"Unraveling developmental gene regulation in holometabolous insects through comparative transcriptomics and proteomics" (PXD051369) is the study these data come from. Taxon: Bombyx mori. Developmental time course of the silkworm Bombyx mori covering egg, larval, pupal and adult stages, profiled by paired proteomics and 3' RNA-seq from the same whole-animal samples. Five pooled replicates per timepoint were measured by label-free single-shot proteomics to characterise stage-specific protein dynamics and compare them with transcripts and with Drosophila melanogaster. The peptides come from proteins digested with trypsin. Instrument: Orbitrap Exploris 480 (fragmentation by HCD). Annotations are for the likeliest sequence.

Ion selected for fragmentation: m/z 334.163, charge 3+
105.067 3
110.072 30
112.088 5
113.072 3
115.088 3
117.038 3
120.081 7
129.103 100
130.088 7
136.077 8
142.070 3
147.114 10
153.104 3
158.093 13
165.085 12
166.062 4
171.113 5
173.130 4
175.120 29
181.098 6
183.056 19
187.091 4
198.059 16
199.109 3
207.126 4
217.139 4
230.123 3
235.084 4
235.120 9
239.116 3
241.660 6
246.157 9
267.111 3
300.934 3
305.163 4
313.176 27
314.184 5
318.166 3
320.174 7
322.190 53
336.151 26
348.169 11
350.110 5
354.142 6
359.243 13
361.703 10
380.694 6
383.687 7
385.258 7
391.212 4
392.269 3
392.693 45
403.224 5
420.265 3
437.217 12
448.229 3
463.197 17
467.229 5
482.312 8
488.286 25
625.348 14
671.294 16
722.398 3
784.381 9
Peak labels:
110.072 immonium H
175.120 y1+
313.176 y5++
488.286 y4+
625.348 y5+
359.243 y3+
158.093 y1-NH3+
361.703 y6++
246.157 y2+
112.088 immonium R-NH3
722.398 y6+
Candidate: M(+15.99)MPHELAR
Confidence: 0.55
Runners-up: MM(+15.99)PHELAR 0.45
Neutral mass: 999.467 Da